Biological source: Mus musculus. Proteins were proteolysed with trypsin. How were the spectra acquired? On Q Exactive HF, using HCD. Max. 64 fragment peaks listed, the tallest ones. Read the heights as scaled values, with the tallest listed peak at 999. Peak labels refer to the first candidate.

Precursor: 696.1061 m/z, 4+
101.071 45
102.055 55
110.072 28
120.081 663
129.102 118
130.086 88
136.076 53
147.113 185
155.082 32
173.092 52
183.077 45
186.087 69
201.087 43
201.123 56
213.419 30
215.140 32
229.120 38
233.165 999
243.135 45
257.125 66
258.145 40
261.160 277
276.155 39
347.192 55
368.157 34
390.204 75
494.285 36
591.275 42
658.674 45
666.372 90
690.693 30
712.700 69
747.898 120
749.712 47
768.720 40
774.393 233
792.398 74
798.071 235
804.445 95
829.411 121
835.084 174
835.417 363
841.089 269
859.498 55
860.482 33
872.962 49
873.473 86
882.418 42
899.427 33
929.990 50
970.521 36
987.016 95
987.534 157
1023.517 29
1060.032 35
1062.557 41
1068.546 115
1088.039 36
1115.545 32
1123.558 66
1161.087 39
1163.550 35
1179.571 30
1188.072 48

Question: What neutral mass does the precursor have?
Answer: First m/z − 1.00728, then × 4: 2780.395 Da.

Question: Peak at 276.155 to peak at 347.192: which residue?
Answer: Peak-to-peak difference 71.037; matches alanine (A), residue mass 71.037.

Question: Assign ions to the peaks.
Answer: a2 at 233.165, F immonium at 120.081, b2 at 261.160, y23^3+ at 841.089, y22^3+ at 798.071, y21^3+ at 774.393, y1 at 147.113, y14^2+ at 747.898, y1-H2O at 129.102, y19^2+ at 1068.546, y15^2+ at 804.445, y18^2+ at 987.016, y13^2+ at 666.372, y1-NH3 at 130.086, b3 at 390.204, y19^3+ at 712.700, int(GQ) at 186.087, y20-H2O^2+ at 1123.558, int(AGQ) at 257.125, E immonium at 102.055, y3 at 347.192, y8 at 859.498, Y immonium at 136.076, int(EA-CO) at 173.092, y17^2+ at 929.990, y16^2+ at 872.962, Q immonium at 101.071, int(IE) at 243.135, int(EA-H2O) at 183.077, int(EA) at 201.087, y2-H2O at 258.145, y21^2+ at 1161.087, y2 at 276.155, y9^2+ at 494.285, y9-NH3 at 970.521, y19-NH3^2+ at 1060.032, int(IE-CO) at 215.140, H immonium at 110.072

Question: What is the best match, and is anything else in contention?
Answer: FIEAGQYNNHLYGTSVQSVRAVAEK
Confidence: 99%